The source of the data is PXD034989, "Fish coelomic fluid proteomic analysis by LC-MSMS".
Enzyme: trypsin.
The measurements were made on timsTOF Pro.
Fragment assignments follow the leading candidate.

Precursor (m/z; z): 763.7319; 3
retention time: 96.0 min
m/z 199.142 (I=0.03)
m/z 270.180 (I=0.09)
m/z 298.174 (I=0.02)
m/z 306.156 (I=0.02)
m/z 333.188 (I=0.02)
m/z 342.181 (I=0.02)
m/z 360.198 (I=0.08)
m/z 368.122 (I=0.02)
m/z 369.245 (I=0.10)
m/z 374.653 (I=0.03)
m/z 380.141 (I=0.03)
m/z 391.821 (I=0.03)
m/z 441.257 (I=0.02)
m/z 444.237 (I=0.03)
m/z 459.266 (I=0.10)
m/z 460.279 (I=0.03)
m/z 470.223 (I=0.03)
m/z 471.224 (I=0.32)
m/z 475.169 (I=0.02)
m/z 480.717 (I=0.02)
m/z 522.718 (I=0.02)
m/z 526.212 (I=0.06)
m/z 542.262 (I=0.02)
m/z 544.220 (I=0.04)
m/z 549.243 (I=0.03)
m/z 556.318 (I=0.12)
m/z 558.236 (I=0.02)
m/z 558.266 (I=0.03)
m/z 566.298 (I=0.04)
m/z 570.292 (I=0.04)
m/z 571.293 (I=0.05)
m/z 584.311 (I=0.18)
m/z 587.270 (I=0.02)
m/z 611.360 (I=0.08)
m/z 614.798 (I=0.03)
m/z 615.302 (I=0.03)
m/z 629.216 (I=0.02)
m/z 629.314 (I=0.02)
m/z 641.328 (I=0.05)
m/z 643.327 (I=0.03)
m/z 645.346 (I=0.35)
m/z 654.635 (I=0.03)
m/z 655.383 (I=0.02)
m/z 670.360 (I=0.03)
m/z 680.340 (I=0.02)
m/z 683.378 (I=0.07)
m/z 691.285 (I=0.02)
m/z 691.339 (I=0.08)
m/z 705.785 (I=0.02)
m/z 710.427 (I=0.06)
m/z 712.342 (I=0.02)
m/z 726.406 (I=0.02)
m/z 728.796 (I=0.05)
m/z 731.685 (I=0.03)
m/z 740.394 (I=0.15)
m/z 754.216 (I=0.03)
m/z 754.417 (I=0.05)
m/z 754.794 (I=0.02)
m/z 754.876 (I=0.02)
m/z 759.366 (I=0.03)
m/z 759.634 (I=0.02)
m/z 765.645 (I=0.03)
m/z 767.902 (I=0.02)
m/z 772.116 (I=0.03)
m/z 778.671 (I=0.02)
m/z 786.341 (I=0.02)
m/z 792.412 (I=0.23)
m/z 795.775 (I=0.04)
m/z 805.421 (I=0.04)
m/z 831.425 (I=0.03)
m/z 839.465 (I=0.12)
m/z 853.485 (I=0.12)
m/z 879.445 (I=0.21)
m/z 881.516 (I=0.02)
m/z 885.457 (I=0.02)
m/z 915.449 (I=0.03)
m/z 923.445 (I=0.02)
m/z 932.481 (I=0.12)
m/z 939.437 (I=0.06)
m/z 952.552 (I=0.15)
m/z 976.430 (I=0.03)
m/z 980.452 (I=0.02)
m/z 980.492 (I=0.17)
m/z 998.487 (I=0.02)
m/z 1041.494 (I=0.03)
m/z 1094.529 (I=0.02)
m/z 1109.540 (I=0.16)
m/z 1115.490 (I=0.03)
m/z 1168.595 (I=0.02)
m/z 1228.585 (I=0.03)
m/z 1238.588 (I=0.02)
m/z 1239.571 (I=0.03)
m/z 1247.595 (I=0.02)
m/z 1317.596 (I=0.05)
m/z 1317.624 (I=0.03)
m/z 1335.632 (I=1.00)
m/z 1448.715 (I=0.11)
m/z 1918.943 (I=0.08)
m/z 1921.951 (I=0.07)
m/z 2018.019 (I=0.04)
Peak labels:
199.14 → b(2)
270.18 → b(3)
342.18 → internal PLM
360.20 → y(3)
369.25 → b(4)
441.26 → y(4)-H2O
459.27 → y(4)
471.22 → internal PLME
584.31 → internal PLMEI
645.35 → y(5)
710.43 → b(7)
792.41 → y(6)
839.47 → b(8)
879.45 → y(7)
952.55 → b(9)
980.49 → y(8)
Ranking:
  VVAVPLMEIP[+15.9949]EDTSFWVGQR | 0.75
  VVAVPLM[+15.9949]EIPEDTSFWVGQR | 0.15